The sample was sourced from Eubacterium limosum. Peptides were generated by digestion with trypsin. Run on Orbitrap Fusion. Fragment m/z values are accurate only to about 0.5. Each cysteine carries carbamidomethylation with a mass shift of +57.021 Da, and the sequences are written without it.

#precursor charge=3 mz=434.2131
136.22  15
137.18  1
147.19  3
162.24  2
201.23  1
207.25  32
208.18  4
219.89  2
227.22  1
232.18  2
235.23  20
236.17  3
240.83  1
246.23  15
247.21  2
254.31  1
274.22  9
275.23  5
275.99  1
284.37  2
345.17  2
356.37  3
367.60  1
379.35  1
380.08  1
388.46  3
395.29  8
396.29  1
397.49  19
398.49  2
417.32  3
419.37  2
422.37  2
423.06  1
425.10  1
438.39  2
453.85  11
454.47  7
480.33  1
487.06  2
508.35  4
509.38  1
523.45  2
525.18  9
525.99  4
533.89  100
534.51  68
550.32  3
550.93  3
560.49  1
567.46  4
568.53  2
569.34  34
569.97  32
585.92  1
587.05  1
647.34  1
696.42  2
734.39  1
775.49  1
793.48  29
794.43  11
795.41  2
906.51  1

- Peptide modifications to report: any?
  No modifications to list.

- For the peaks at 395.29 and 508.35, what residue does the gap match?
  Spacing 113.06 -> leucine or isoleucine (L/I), residue mass 113.08.

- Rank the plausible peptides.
  YACIPEEYKK
Probability: 0.99

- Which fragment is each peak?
  m/z 147.19: y1 +K
m/z 567.46: y4 +EYK
m/z 793.48: y6 +PE
m/z 397.49: y6 2+
m/z 453.85: y7 2+ +I
m/z 533.89: y8 2+ +C
m/z 356.37: y8 3+
m/z 569.34: y9 2+ +A
m/z 235.23: b2 +YA
m/z 395.29: b3 +C
m/z 508.35: b4 +I
m/z 550.32: y4-NH3
m/z 388.46: y6-H2O 2+
m/z 207.25: a2
m/z 525.18: y8-H2O 2+ or y8-NH3 2+
m/z 136.22: immonium Y
m/z 396.29: b3 isotope
m/z 509.38: b4 isotope
m/z 568.53: y4 isotope
m/z 794.43: y6 isotope

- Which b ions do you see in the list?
  b2, b3 and b4.

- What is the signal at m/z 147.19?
  The identity of the m/z 147.19 peak is y1: the last residue (K), charge 1+.

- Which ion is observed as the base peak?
  The identity of the m/z 533.89 peak is y8 2+: the last 8 residues (CIPEEYKK), charge 2+.

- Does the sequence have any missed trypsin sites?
  Yes; the enzyme missed 1, after K9.